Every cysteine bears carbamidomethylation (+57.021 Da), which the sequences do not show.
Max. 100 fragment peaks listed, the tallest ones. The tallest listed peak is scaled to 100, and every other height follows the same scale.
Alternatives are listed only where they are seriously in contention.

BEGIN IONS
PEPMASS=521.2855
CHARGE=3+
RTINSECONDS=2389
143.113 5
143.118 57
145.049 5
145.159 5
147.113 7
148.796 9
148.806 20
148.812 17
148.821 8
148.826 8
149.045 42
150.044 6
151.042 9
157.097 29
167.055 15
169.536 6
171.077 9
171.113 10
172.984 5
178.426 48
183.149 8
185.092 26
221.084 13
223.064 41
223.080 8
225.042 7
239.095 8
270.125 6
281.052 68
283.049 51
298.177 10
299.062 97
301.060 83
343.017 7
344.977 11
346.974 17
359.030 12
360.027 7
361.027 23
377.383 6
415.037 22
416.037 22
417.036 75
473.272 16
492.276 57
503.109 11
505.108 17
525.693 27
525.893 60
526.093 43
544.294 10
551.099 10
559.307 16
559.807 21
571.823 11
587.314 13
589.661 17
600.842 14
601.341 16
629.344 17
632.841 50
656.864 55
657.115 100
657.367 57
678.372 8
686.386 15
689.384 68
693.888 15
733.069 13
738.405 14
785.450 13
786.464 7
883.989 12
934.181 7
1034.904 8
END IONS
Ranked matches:
1) SPLFM(+15.99)GKVVNPTQK, very likely, 90%
Elemental formula: C70H116N18O20S
Calculated monoisotopic mass: 1560.8334 Da
Error: +0.8 ppm
Bonds covered: 9 of 13
Protein: Alpha-1-antitrypsin (SERPINA1, P01009)
Observed mass: 1560.835 Da
Fragment matches: 147.113 (y1); 473.272 (y4); 587.314 (y5); 686.386 (y6); 785.450 (y7); 559.307 (y10 2+); 632.841 (y11 2+); 689.384 (y12 2+); 492.276 (y13 3+); 185.092 (b2); 298.177 (b3); 600.842 (y11-CH4SO 2+); 157.097 (a2); 559.807 (y10 2+ iso1); 601.341 (y11-CH4SO 2+ iso1)

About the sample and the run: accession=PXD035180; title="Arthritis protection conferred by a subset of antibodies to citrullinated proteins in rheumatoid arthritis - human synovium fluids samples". This sample is of Homo sapiens origin. The peptides come from proteins digested with trypsin. The mass spectrometer used was Orbitrap Fusion Lumos, with HCD as the fragmentation method.